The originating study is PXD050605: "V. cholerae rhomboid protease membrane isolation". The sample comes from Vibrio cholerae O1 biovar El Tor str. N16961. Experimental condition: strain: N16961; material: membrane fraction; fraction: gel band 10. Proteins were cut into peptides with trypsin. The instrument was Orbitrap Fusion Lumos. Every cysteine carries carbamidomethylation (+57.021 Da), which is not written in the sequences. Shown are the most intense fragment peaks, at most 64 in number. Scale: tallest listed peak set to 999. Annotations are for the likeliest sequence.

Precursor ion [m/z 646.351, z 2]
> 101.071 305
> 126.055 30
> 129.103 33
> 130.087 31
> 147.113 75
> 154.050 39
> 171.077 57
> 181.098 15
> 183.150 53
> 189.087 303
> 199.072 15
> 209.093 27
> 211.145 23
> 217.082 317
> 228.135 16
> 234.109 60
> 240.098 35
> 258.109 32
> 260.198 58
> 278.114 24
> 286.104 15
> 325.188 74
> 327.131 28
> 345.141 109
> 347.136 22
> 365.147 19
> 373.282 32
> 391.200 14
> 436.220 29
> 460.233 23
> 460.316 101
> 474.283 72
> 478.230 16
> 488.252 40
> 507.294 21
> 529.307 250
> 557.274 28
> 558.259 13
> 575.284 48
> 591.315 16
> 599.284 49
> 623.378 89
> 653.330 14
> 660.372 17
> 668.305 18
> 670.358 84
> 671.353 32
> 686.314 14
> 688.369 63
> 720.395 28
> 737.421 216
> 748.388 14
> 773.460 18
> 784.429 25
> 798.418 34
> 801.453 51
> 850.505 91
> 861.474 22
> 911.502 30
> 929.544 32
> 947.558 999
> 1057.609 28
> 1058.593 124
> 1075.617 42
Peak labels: y1 = 147.113, y2 = 260.198, y3 = 373.282, y4 = 460.316, y5 = 623.378, y6 = 737.421, y7 = 850.505, y8 = 947.558, y8^2+ = 474.283, y9 = 1075.617, b2 = 217.082, b3 = 345.141, y1-18 = 129.103, y1-17 = 130.087, y6-17 = 720.395, y8-18 = 929.544, y9-18 = 1057.609, y9-17 = 1058.593, y9-18^2+ = 529.307, b2-18 = 199.072, b3-18 = 327.131, a2 = 189.087, int PI-28 = 183.150, int PI = 211.145, int IN = 228.135, int EQ-18 = 240.098, int EQ = 258.109, int NY = 278.114, int PIN = 325.188, int NYS-18 = 347.136, int NYS = 365.147, int INY = 391.200, int INYS = 478.230, int PINY = 488.252, int PINYS = 575.284, int PINYSL = 688.369, immonium Q = 101.071
Possible identities: {"SEQPINYSLLK": 0.99}
Chemical formula: C58H94N14O19
Cleavages seen: 9 of 10
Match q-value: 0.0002
Taxon: Vibrio cholerae
Order not fixed by the main ion series: S1-E2